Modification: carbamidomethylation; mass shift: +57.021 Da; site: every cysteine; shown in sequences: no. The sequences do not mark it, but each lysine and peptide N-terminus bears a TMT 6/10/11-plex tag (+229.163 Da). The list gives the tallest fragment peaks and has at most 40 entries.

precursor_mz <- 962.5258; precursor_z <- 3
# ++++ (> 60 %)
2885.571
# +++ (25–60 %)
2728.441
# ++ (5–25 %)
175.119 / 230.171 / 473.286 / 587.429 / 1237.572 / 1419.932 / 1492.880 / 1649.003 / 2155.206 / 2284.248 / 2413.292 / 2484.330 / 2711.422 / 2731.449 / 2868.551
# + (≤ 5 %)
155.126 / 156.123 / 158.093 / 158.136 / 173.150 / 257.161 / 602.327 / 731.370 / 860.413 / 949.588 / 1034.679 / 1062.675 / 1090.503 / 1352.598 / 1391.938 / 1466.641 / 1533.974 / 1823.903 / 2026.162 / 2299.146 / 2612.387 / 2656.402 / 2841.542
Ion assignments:
y1 175.119
y4 473.286
y5 602.327
y6 731.370
y7 860.413
y9 1090.503
y10 1237.572
y11 1352.598
y12 1466.641
y13 1823.903
y17 2299.146
b1 587.429
b4 949.588
b5 1062.675
b6 1419.932
b7 1533.974
b8 1649.003
b11 2026.162
b12 2155.206
b13 2284.248
b14 2413.292
b15 2484.330
b16 2612.387
y1-NH3 158.093
y2-NH3 257.161
a5 1034.679
a6 1391.938
p 2885.571
intact tag 230.171
Leading candidate: KTFNIKNDFTEEEEAQVR
Match probability: 0.99
Other possibilities: none found
Monoisotopic mass: 2884.5539 Da; Explained intensity: 73%; Cleavages seen: 14 of 17; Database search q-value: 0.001; Organism: Homo sapiens; Observed mass: 2884.556 Da; Order taken from the database: T2-N4, T10-E11

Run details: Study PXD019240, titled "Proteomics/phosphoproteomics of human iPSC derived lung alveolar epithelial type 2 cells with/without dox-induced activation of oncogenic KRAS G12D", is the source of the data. Sample source (organism): Homo sapiens. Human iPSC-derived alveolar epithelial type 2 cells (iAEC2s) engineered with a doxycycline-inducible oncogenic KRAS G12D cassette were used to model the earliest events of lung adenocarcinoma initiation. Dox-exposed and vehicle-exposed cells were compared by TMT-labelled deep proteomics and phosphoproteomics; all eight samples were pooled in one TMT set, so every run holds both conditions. The proteins were cleaved with trypsin. Instrument = Q Exactive HF-X. Where isotope peaks gave a fragment's charge, it was converted to its singly charged m/z.